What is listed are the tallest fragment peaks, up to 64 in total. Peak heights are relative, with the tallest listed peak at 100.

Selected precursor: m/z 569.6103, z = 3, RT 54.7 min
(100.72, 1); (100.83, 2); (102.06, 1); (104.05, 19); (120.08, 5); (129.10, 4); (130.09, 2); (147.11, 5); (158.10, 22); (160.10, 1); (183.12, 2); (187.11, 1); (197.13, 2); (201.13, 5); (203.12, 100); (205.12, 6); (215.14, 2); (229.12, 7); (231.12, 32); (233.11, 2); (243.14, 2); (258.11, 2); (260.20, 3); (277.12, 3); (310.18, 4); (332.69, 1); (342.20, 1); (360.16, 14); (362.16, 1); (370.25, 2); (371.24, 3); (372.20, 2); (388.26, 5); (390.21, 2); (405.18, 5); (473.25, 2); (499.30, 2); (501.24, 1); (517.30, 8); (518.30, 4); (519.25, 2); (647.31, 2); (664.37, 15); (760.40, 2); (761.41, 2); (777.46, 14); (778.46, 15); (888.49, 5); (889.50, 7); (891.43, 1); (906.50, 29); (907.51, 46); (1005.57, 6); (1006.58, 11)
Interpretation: no peptide assigned
Neutral mass: 1705.809 Da

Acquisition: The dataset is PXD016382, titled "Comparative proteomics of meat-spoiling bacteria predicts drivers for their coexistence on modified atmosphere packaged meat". The sample: material: bacterial cells; medium: meat simulation medium; time: exponential growth phase. The digestion used trypsin. Spectra from Q Exactive HF-X, fragmentation method HCD.